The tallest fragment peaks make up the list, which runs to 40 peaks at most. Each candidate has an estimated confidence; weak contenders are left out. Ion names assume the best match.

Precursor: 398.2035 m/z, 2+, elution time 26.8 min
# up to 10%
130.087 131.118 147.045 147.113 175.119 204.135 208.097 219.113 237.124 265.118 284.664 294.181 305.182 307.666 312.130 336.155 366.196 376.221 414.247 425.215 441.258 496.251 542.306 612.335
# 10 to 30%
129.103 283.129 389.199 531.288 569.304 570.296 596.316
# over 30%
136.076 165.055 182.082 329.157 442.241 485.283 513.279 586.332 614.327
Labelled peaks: y1 +Y at 182.082, y2 +T at 283.129, b3 +RGD at 329.157, b4 +L at 442.241, b5 +A at 513.279, b6 +T at 614.327, b6++ at 307.666, y2-H2O at 265.118, y3-H2O at 336.155, b3-NH3 at 312.130, b4-NH3 at 425.215, b5-NH3 at 496.251, b6-H2O at 596.316, a4 at 414.247, a5 at 485.283, a6 at 586.332, prec-H2O++ at 389.199, immonium Y at 136.076
Top hit: RGDLATY (98%)
Mods: none
Formula: C34H54N10O12
Share of listed intensity explained: 75%
Bonds covered: 4 of 6
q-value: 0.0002
Source protein: Cytochrome b6-f complex subunit 5 (petG, Q08362)
Location: 31-37
Species: Chlamydomonas reinhardtii
Order not fixed by the main ion series: R1-D3

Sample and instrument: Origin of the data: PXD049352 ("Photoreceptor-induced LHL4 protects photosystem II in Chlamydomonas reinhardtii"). Derived from Chlamydomonas reinhardtii. The proteins were cleaved with trypsin. Spectrometer: Orbitrap Exploris 480.